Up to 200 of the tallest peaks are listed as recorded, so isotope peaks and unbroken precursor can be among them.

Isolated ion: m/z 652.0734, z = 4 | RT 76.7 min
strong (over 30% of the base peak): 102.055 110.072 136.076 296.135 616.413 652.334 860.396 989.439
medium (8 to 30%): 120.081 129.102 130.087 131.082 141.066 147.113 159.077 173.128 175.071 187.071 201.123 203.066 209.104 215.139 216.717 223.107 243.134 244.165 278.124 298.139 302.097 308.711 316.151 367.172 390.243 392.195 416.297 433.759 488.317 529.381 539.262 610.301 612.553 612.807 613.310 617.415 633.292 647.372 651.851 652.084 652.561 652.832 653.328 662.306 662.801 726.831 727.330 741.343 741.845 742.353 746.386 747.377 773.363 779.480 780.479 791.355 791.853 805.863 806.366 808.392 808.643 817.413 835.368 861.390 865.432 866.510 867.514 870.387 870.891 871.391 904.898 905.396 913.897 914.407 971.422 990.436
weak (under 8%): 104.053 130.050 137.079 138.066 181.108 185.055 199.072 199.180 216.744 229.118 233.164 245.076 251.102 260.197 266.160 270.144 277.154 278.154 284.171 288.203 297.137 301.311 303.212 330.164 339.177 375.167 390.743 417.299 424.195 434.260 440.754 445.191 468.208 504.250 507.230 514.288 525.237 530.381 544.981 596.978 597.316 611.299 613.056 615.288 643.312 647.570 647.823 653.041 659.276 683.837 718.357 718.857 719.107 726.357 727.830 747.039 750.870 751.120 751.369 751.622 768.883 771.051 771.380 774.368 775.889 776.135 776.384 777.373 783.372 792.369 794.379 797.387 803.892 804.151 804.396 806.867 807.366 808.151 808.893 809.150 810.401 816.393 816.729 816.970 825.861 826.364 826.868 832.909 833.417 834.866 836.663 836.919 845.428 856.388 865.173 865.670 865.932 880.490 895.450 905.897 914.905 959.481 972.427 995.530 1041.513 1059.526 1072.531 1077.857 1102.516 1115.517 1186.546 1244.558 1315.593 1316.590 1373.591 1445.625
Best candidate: SAHAGTYEVRFFDEESYSLLRK (prob. 99%)
Mods: none
Molecular formula: C117H173N31O37
Mass error: +1.4 ppm
Share of listed intensity explained: 53%
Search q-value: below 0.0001
Protein match: Translocon-associated protein subunit delta (Ssr4, Q62186)
Species: Mus musculus
Residues whose order the peaks leave open: S1-A2
Annotated peaks: 147.113 y1, 303.212 y2, 416.297 y3, 529.381 y4, 616.413 y5, 308.711 y5++, 779.480 y6, 390.243 y6++, 866.510 y7, 433.759 y7++, 845.428 y13++, 596.978 y14+++, 959.481 y15++, 747.039 y18+++, 816.393 y20+++, 612.553 y20++++, 159.077 b2, 296.135 b3, 367.172 b4, 424.195 b5, 525.237 b6, 1072.531 b10, 610.301 b11++, 683.837 b12++, 741.343 b13++, 805.863 b14++, 870.387 b15++, 913.897 b16++, 129.102 y1-H2O, 130.087 y1-NH3, 836.919 y13-NH3++, 141.066 b2-H2O, 278.124 b3-H2O, 507.230 b6-H2O, 904.898 b16-H2O++, 905.396 b16-NH3++, 131.082 a2, 339.177 a4, 647.570 prec-H2O++++, 647.823 prec-NH3++++, 173.128 SL-CO internal, 181.108 AH-CO internal, 201.123 SL internal, 209.104 AH internal, 223.107 SY-CO internal, 229.118 EV internal, 245.076 DE internal, 251.102 SY internal, 102.055 immonium E, 110.072 immonium H, 120.081 immonium F, 136.076 immonium Y, 137.079 immonium Y isotope, 297.137 b3 isotope, 390.743 y6++ isotope, 417.299 y3 isotope, 434.260 y7++ isotope, 530.381 y4 isotope, 597.316 y14+++ isotope, 612.807 y20++++ isotope, 613.056 y20++++ 2nd isotope, 613.310 y20++++ 3rd isotope, 617.415 y5 isotope, 741.845 b13++ isotope, 742.353 b13++ 2nd isotope, 747.377 y18+++ isotope, 780.479 y6 isotope, 806.366 b14++ isotope, 806.867 b14++ 2nd isotope, 807.366 b14++ 3rd isotope, 816.729 y20+++ isotope, 867.514 y7 isotope, 870.891 b15++ isotope, 871.391 b15++ 2nd isotope, 905.897 b16-NH3++ isotope, 914.407 b16++ isotope, 914.905 b16++ 2nd isotope

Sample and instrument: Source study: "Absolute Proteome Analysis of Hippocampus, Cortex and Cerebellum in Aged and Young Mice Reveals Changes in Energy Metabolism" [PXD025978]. The sample under study is from Mus musculus. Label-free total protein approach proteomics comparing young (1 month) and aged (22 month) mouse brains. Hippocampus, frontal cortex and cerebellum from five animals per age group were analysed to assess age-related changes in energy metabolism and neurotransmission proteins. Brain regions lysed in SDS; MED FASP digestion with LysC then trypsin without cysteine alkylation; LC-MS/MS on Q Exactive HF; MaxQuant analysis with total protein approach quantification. Experimental condition: strain: C57BL/10J; extract: SDS lysate, MED FASP LysC and trypsin digest. Enzyme used for proteolysis: trypsin. Spectra from Q Exactive HF, fragmentation method HCD.